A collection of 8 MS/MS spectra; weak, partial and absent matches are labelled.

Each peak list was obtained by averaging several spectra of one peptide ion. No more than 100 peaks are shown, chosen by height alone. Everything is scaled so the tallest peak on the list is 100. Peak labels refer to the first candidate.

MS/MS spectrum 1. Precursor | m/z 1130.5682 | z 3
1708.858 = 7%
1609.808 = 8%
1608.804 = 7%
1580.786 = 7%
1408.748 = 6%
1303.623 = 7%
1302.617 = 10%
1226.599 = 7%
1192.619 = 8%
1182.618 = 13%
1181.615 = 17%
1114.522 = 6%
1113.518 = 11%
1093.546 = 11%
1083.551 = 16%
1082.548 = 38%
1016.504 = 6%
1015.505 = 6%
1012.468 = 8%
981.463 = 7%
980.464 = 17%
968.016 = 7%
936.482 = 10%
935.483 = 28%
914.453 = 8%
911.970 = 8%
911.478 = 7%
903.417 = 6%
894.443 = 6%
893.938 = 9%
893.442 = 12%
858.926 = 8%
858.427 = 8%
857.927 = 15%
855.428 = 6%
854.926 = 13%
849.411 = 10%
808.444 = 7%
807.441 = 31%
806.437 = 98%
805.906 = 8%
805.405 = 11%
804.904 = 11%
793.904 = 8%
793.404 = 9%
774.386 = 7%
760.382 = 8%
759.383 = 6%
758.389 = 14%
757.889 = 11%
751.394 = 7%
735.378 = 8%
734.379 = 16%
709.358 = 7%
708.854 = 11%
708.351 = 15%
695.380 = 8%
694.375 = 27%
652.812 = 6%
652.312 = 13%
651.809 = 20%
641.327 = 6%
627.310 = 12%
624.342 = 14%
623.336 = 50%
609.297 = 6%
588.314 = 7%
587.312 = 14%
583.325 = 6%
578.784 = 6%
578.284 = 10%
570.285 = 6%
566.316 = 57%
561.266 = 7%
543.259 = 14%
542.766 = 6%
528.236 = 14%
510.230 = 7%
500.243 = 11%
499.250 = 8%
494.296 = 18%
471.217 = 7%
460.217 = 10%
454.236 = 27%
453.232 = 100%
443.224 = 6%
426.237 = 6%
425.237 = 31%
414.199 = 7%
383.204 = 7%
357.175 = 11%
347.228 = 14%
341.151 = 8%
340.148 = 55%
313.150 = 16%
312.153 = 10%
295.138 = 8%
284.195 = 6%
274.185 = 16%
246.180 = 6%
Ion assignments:
* 274.185 = y2
* 583.325 = y5
* 914.453 = b8
* 1015.505 = b9
* 1302.617 = b12
* 651.809 = b12^2
* 708.351 = b13^2
* 757.889 = b14^2
* 793.404 = b15^2
* 857.927 = b16^2
* 893.442 = b17^2
* 414.199 = y7-H2O^2
* 499.250 = b9-H2O^2
* 542.766 = b10-H2O^2
* 543.259 = b10-NH3^2
* 578.284 = b11-H2O^2
* 849.411 = b16-NH3^2
* 578.784 = b11-H2O^2 iso1
* 652.312 = b12^2 iso1
* 652.812 = b12^2 iso2
* 708.854 = b13^2 iso1
* 709.358 = b13^2 iso2
* 758.389 = b14^2 iso1
* 793.904 = b15^2 iso1
* 858.427 = b16^2 iso1
* 858.926 = b16^2 iso2
* 893.938 = b17^2 iso1
* 894.443 = b17^2 iso2
* 1016.504 = b9 iso1
* 1303.623 = b12 iso1
Candidate peptides:
* ELREETGVTSAEIVAEAPVWLTYDFPPDVR (90%)
Intensity explained: 21%

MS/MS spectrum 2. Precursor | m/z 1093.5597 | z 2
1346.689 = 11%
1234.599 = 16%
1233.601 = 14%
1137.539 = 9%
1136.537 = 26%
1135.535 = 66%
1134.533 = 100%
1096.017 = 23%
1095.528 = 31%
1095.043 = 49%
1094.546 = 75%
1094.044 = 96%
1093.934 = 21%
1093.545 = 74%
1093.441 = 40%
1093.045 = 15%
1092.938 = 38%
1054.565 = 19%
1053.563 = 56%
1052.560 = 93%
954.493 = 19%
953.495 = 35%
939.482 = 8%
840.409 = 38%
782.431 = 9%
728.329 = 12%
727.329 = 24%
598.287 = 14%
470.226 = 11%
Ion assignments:
* 1134.533 = y11
* 1233.601 = y12
* 1346.689 = y13
* 470.226 = b7
* 598.287 = b8
* 727.329 = b9
* 840.409 = b10
* 953.495 = b11
* 1052.560 = b12
* 1093.545 = p^2
* 728.329 = b9 iso1
* 954.493 = b11 iso1
* 1053.563 = b12 iso1
* 1054.565 = b12 iso2
* 1094.044 = p^2 iso1
* 1094.546 = p^2 iso2
* 1095.043 = p^2 iso3
* 1135.535 = y11 iso1
* 1136.537 = y11 iso2
* 1137.539 = y11 iso3
* 1234.599 = y12 iso1
Candidate peptides:
* GAAAGAAQEILVPAC[Carbamidomethyl]GSSVLSEK (90%)
Intensity explained: 82%

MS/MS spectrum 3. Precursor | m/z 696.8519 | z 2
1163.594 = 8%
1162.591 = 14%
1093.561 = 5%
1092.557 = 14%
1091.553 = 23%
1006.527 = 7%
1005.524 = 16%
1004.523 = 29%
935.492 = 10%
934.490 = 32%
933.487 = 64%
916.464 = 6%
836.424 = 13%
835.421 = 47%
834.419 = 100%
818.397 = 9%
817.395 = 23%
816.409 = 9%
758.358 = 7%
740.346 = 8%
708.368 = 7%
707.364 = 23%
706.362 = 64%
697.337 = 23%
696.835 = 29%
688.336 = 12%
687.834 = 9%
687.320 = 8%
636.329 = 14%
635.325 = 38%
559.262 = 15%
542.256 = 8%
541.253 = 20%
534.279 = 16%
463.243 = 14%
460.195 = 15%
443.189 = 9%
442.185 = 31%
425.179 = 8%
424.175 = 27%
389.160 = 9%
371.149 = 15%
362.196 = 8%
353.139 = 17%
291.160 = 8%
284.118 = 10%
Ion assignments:
* 291.160 = y3
* 362.196 = y4
* 463.243 = y5
* 534.279 = y6
* 635.325 = y7
* 706.362 = y8
* 834.419 = y9
* 933.487 = y10
* 1004.523 = y11
* 1091.553 = y12
* 1162.591 = y13
* 389.160 = b4
* 460.195 = b5
* 559.262 = b6
* 687.320 = b7
* 758.358 = b8
* 816.409 = y9-H2O
* 817.395 = y9-NH3
* 916.464 = y10-NH3
* 284.118 = b3-H2O
* 371.149 = b4-H2O
* 442.185 = b5-H2O
* 541.253 = b6-H2O
* 740.346 = b8-H2O
* 687.834 = p-H2O^2
* 696.835 = p^2
* 443.189 = b5-H2O iso1
* 542.256 = b6-H2O iso1
* 636.329 = y7 iso1
* 688.336 = p-H2O^2 iso1
* 697.337 = p^2 iso1
* 707.364 = y8 iso1
* 708.368 = y8 iso2
* 818.397 = y9-NH3 iso1
* 835.421 = y9 iso1
* 836.424 = y9 iso2
* 934.490 = y10 iso1
* 935.492 = y10 iso2
* 1005.524 = y11 iso1
* 1006.527 = y11 iso2
* 1092.557 = y12 iso1
* 1093.561 = y12 iso2
* 1163.594 = y13 iso1
Candidate peptides:
* ETASAVQATATASGK (99%)
Intensity explained: 94%

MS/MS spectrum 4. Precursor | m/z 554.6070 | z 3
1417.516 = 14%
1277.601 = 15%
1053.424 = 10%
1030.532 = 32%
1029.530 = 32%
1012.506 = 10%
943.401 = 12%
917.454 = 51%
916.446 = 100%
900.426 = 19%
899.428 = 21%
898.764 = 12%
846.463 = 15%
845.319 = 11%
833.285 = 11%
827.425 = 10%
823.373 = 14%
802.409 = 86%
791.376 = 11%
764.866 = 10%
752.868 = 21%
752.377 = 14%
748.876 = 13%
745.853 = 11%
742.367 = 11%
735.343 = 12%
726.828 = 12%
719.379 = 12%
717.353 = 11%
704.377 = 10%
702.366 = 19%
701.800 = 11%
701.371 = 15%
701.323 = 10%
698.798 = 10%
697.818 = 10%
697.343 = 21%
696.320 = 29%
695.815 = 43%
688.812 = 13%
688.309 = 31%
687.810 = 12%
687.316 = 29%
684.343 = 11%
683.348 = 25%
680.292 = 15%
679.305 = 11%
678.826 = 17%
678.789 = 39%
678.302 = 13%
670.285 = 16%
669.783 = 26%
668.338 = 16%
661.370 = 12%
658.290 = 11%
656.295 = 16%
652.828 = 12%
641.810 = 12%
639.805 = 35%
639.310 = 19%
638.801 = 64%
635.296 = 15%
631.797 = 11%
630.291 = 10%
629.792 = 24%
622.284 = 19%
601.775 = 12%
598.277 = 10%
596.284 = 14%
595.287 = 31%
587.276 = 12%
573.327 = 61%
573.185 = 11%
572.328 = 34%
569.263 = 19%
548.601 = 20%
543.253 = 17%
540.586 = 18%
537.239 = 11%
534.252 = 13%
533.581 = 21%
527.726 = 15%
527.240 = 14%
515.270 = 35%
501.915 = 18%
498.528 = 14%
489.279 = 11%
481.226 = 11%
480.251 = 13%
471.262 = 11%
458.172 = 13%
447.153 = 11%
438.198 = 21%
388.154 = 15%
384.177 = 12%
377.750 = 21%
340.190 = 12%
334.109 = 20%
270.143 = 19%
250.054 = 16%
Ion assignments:
* 572.328 = y4
* 701.371 = y5
* 802.409 = y6
* 916.446 = y7
* 1029.530 = y8
* 515.270 = y8^2
* 595.287 = y9^2
* 638.801 = y10^2
* 695.815 = y11^2
* 752.377 = y12^2
* 501.915 = y12^3
* 683.348 = y5-H2O
* 899.428 = y7-NH3
* 1012.506 = y8-NH3
* 629.792 = y10-H2O^2
* 687.316 = y11-NH3^2
* 943.401 = b9-H2O
* 735.343 = b13-H2O^2
* 548.601 = p-H2O^3
* 388.154 = C[Carbamidomethyl]LN internal
* 481.226 = TELH internal
* 630.291 = y10-H2O^2 iso1
* 639.310 = y10^2 iso1
* 684.343 = y5-H2O iso1
* 687.810 = y11-NH3^2 iso1
* 696.320 = y11^2 iso1
* 752.868 = y12^2 iso1
* 900.426 = y7-NH3 iso1
* 917.454 = y7 iso1
* 1030.532 = y8 iso1
Candidate peptides:
* GTLNSC[Carbamidomethyl]LNTELHFR (99%)
Intensity explained: 44% | Protein match: ATP synthase subunit b, chloroplastic (atpF, P48186) | Position in protein: 154-167

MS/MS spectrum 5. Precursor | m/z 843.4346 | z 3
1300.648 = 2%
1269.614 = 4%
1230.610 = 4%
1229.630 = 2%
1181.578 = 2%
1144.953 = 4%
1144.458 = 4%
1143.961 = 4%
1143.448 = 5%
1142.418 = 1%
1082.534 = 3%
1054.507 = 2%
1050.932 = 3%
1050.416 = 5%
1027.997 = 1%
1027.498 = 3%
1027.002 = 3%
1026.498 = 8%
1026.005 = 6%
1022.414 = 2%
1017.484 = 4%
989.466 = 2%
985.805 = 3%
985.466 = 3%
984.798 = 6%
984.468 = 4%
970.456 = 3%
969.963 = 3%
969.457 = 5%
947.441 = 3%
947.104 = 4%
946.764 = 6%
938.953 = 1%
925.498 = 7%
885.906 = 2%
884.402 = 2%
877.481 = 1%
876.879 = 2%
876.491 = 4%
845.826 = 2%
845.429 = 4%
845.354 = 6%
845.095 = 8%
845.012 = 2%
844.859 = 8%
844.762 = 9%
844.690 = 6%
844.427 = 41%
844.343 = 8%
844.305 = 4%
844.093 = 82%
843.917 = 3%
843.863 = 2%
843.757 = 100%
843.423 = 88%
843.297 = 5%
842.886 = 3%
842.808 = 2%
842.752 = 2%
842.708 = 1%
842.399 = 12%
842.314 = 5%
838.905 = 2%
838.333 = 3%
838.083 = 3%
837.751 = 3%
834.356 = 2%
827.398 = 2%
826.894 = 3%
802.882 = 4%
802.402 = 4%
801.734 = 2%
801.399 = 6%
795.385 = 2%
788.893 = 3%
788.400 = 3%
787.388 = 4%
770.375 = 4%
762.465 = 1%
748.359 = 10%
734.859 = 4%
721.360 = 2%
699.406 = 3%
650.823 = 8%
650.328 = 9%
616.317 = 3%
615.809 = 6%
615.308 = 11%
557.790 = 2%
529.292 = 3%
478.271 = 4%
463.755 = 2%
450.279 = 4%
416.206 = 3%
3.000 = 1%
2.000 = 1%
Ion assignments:
* 529.292 = y4
* 699.406 = y6
* 925.498 = y8
* 650.328 = y12^2
* 826.894 = y15^2
* 884.402 = y16^2
* 969.457 = y18^2
* 1026.005 = y19^2
* 1082.534 = y20^2
* 478.271 = b5
* 876.491 = b9
* 557.790 = b11^2
* 1229.630 = b12
* 615.308 = b12^2
* 1017.484 = y19-NH3^2
* 450.279 = a5
* 837.751 = p-NH3^3
* 843.423 = p^3
* 615.809 = b12^2 iso1
* 616.317 = b12^2 iso2
* 650.823 = y12^2 iso1
* 827.398 = y15^2 iso1
* 838.083 = p-NH3^3 iso1
* 843.757 = p^3 iso1
* 844.093 = p^3 iso2
* 844.427 = p^3 iso3
* 877.481 = b9 iso1
* 969.963 = y18^2 iso1
* 970.456 = y18^2 iso2
* 1026.498 = y19^2 iso1
* 1027.002 = y19^2 iso2
* 1027.498 = y19^2 iso3
Candidate peptides:
* GLGHLLGIDTHDPGGYPEGLERPK (90%)
Intensity explained: 65%

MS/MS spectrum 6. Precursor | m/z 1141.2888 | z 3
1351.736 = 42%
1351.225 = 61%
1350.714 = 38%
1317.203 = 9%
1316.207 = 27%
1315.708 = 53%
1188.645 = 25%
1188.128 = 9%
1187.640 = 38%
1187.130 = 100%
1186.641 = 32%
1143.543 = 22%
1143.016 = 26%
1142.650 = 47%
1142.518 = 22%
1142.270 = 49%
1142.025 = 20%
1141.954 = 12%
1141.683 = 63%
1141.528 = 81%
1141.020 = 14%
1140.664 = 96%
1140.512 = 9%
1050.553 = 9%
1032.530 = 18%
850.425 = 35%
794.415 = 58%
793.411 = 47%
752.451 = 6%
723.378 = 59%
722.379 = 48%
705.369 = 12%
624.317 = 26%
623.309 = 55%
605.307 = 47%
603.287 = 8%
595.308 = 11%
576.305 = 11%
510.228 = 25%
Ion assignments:
* 1186.641 = y23^2
* 1350.714 = y27^2
* 510.228 = b4
* 623.309 = b5
* 722.379 = b6
* 793.411 = b7
* 850.425 = b8
* 1050.553 = b10
* 605.307 = b5-H2O
* 1032.530 = b10-H2O
* 595.308 = a5
* 624.317 = b5 iso1
* 1351.225 = y27^2 iso1
* 1351.736 = y27^2 iso2
Candidate peptides:
* FFQSLVAGSIPVVVGAPNIQEFSPGEGAILHIK (60%)

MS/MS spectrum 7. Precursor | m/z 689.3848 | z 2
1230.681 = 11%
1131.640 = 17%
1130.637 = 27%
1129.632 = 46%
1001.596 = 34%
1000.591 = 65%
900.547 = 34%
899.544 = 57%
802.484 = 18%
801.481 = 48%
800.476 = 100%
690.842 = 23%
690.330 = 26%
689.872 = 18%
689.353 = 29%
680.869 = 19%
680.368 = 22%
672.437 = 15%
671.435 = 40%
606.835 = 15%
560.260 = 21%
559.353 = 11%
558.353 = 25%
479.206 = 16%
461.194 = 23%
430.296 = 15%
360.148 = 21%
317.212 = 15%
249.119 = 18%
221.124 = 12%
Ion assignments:
* 317.212 = y3
* 430.296 = y4
* 558.353 = y5
* 671.435 = y6
* 800.476 = y7
* 899.544 = y8
* 1000.591 = y9
* 1129.632 = y10
* 1230.681 = y11
* 249.119 = b2
* 479.206 = b4
* 606.835 = y11-H2O^2
* 360.148 = b3-H2O
* 461.194 = b4-H2O
* 560.260 = b5-H2O
* 221.124 = a2
* 680.368 = p-H2O^2
* 559.353 = y5 iso1
* 672.437 = y6 iso1
* 680.869 = p-H2O^2 iso1
* 801.481 = y7 iso1
* 802.484 = y7 iso2
* 900.547 = y8 iso1
* 1001.596 = y9 iso1
* 1130.637 = y10 iso1
* 1131.640 = y10 iso2
Candidate peptides:
* FTETVELQIGLK (99%)
Intensity explained: 89%

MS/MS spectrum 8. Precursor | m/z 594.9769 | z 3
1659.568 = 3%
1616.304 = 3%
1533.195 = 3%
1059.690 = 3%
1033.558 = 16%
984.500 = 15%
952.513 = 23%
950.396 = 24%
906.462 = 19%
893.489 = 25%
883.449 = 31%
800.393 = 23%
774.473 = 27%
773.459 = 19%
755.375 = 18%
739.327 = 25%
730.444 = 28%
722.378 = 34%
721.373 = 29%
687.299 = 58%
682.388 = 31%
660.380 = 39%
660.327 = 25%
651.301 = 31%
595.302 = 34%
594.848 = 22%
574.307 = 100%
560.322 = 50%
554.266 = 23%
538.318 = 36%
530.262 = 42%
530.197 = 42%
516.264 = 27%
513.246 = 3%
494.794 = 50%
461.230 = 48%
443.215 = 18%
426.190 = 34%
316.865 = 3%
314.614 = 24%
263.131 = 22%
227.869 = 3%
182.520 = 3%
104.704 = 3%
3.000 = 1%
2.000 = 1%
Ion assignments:
* 461.230 = y4
* 574.307 = y5
* 721.373 = y6
* 687.299 = b6
* 800.393 = b7
* 443.215 = y4-H2O
Candidate peptides:
* ELSEDLLVYFIEQGK (90%)
Intensity explained: 24%

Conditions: Biological source: Zea mays. Dissociation method: CID.